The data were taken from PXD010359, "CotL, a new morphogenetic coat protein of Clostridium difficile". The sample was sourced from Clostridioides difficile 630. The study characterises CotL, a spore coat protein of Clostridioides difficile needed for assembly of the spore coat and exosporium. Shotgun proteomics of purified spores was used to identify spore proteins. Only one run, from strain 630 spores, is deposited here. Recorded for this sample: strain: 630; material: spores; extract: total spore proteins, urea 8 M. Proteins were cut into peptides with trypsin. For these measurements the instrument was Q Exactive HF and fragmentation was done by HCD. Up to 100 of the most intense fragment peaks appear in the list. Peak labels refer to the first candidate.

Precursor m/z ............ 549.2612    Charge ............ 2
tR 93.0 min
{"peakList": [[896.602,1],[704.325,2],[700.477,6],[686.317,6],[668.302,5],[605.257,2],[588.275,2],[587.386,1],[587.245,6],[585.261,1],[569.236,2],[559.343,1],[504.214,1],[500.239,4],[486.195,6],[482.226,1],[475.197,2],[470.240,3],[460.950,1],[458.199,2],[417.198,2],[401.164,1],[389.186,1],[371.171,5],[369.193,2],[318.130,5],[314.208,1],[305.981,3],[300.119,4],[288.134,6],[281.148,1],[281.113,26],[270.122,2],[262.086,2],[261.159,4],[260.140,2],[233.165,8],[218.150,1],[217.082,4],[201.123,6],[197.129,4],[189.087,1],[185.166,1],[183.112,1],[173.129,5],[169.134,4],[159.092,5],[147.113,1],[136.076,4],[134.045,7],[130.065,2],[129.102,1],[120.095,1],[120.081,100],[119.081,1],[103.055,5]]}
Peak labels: [(120.081, "imm. F"), (134.045, "y1"), (159.092, "imm. W"), (173.129, "internal TV-28"), (183.112, "internal TV-18"), (189.087, "a2"), (201.123, "internal TV"), (217.082, "b2"), (233.165, "internal IF-28"), (260.140, "internal TW-28"), (261.159, "internal IF"), (270.122, "internal TW-18"), (281.113, "y2"), (288.134, "internal TW"), (300.119, "b3-18"), (314.208, "internal TVI"), (318.130, "b3"), (486.195, "b4-18"), (504.214, "b4"), (587.245, "b5-18"), (605.257, "b5"), (686.317, "b6-18"), (704.325, "b6")]
Candidates:
#1 TDTWTVIFD - 99%
Mods: none
Formula: C51H72N10O17
Theoretical neutral mass: 1096.5077 Da
Mass error: +0.1 ppm
Share of listed intensity explained: 74%
Cleavages seen: 7 of 8
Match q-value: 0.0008
Taxon: Clostridioides difficile
Observed mass: 1096.508 Da
Residues whose order the peaks leave open: T1-D2